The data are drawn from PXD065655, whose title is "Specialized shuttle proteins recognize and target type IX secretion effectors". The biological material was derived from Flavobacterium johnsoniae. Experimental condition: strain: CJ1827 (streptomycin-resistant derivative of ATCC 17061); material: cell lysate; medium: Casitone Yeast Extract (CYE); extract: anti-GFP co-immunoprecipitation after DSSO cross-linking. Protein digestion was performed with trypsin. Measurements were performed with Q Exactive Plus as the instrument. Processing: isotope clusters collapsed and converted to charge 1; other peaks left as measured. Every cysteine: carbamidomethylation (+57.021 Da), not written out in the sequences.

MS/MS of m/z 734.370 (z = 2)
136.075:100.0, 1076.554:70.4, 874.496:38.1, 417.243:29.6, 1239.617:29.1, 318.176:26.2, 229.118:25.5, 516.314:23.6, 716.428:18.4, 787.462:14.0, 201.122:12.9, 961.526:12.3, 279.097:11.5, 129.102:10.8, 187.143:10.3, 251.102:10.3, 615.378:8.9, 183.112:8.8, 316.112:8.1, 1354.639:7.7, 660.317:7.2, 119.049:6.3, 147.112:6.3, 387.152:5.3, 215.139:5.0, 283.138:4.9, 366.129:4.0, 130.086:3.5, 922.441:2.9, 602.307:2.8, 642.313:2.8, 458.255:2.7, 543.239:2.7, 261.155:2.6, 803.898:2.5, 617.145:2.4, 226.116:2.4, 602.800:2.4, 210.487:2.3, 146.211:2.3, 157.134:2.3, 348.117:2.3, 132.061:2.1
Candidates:
#1 LDYN[Deamidated]SSATVVVGNK 0.99
Mods: deamidation on N4; Chemical formula: C63H102N16O24; Monoisotopic mass: 1466.7253 Da; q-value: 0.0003; From protein: Uncharacterized conserved protein, contains GH25 family domain (SAMN05444388_10521, A0A1M5NIJ6); Protein's organism: Flavobacterium johnsoniae; Order taken from the database: none
Peak assignments:
129.10  y1-H2O
130.09  y1-NH3
136.08  imm Y
147.11  y1
201.12  a2
229.12  b2
251.10  int(DY-CO)
261.16  y2
279.10  int(DY)
318.18  y3
348.12  int(YN[Deamidated]S-H2O)
366.13  int(YN[Deamidated]S)
417.24  y4
516.31  y5
615.38  y6
716.43  y7
787.46  y8
874.50  y9
961.53  y10
1076.55  y11
1239.62  y12
1354.64  y13